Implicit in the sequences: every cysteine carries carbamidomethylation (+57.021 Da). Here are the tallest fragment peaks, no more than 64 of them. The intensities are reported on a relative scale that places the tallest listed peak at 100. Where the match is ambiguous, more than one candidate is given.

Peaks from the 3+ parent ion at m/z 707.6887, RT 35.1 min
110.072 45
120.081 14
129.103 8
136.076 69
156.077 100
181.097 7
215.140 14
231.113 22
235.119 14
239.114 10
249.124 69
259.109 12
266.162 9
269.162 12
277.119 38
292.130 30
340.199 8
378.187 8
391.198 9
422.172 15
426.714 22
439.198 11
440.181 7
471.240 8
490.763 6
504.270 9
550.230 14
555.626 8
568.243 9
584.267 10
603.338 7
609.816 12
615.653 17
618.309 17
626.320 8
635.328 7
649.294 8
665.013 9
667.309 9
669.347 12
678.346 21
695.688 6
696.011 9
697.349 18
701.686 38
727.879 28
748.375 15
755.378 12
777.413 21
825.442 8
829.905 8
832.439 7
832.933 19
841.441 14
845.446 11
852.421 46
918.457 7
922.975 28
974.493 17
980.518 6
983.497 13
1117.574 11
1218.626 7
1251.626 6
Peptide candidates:
#1 EFYQVVHTHKPHFMALH - 99%
PTMs: none
Formula: C100H141N27O23S
Theoretical neutral mass: 2120.0414 Da
Precursor error: +1.3 ppm
Matched intensity: 87%
Bond coverage: 15 of 16
Protein match: Inositol polyphosphate-5-phosphatase A (INPP5A, Q14642)
Residues: 36-52
Organism: Homo sapiens
Peak annotations: y1 156.077; y2 269.162; y3 340.199; y4 471.240; y5 618.309; y6++ 378.187; y7 852.421; y7++ 426.714; y8 980.518; y8++ 490.763; y9 1117.574; y10 1218.626; y10++ 609.816; y11++ 678.346; y12++ 727.879; y13++ 777.413; y14++ 841.441; y15++ 922.975; y15+++ 615.653; b2 277.119; b3 440.181; b4 568.243; b5 667.309; b10++ 635.328; b16++ 983.497; y14-H2O++ 832.439; y14-NH3++ 832.933; b2-H2O 259.109; b3-H2O 422.172; b4-H2O 550.230; b5-H2O 649.294; b6-H2O 748.375; b10-H2O 1251.626; b10-H2O++ 626.320; b16-H2O++ 974.493; a2 249.124; p-H2O+++ 701.686; internal-PH 235.119; internal-HT 239.114; internal-HK 266.162; internal-YQ 292.130; internal-YQV 391.198; internal-FYQ 439.198; internal-HTHK 504.270; internal-PHFMA 584.267; internal-PHFMAL 697.349; immonium H 110.072; immonium F 120.081; immonium Y 136.076

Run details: Sample from Homo sapiens. The peptide ions were fragmented by HCD.